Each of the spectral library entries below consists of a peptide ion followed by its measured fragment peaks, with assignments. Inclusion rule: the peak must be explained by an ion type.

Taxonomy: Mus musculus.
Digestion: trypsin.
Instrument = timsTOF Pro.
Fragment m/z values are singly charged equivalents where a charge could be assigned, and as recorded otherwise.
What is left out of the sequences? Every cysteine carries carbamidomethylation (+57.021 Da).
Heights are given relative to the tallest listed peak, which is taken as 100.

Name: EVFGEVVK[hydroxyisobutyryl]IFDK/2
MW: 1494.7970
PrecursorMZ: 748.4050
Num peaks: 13
409.210 22 y3
504.282 6 y4-H2O
522.294 42 y4
532.298 11 y8^2+
544.236 25 b5-H2O
560.816 17 y9^2+
661.315 9 b6
736.420 64 y5
835.494 85 y6
934.559 59 y7
1045.588 6 y8-H2O
1120.618 68 y9
1267.702 100 y10
P(correct): 90%